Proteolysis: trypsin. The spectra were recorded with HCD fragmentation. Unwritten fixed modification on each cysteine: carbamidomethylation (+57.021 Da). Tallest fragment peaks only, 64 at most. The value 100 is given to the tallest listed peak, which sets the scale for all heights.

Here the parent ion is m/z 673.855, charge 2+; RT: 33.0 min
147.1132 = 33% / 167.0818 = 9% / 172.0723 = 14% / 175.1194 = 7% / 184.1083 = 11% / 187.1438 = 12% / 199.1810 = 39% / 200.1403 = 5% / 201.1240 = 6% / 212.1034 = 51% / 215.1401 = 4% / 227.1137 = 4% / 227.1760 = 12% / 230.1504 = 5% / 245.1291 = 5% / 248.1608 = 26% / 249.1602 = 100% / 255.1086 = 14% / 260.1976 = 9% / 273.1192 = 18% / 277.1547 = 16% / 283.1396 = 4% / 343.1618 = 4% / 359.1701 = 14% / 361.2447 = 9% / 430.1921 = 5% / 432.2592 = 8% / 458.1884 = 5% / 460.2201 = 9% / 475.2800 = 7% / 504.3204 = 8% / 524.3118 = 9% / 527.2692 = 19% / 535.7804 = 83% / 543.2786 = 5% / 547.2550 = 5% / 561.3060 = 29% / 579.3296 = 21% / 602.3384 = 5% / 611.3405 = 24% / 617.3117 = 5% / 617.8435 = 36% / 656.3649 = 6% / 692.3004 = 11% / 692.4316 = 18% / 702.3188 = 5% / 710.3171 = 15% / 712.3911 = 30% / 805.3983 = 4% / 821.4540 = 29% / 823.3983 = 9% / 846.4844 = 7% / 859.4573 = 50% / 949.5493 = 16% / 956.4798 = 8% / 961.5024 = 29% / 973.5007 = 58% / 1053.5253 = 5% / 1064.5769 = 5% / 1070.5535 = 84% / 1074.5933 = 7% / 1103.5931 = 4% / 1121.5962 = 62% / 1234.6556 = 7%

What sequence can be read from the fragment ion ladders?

The precursor at m/z 673.855 with charge 2+ has a neutral mass of 1345.695 Da.

From the C-terminus, the y series, with water plus one proton (19.018) as its origin:
y1 147.1132: +128.0954 = K
y2 248.1608: +101.0476 = T
y3 361.2447: +113.0839 = L/I
y4 524.3118: +163.0671 = Y
y5 611.3405: +87.0287 = S
y6 712.3911: +101.0506 = T
y7 859.4573: +147.0662 = F
y8 973.5007: +114.0434 = N
y9 1070.5535: +97.0528 = P
The last y ion falls 276.15 short of MH+, which corresponds to a gap that fits L/I + Y (order open)

b series, N-terminal residue first, counted from a proton (1.007):
b2 277.1547: +276.1474 = a gap that fits L/I + Y (order open)
b(n) 823.3983: +546.2436 = an unread stretch

Result: {276.1474}PNFTSYLTK, incomplete where a mass is shown. L = Leu or Ile.

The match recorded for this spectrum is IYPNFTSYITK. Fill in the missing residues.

The gap of 276.1474 is IY, calculated 276.147.
Calculated mass 1345.692 Da; observed 1345.695 Da.

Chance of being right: 99%
Matched peaks:
y1: 147.11
int(PN-CO): 184.11
int(IT-CO): 187.14
int(PN): 212.10
int(IT): 215.14
y2-H2O: 230.15
y2: 248.16
a2: 249.16
b2: 277.15
int(PNF): 359.17
y3: 361.24
int(PNFT): 460.22
y4: 524.31
y9-NH3++: 527.27
y9++: 535.78
int(PNFTS): 547.26
y5: 611.34
y10++: 617.31
int(PNFTSY): 710.32
y6: 712.39
b7: 823.40
y7: 859.46
y8-NH3: 956.48
y8: 973.50
y9-NH3: 1053.53
y9: 1070.55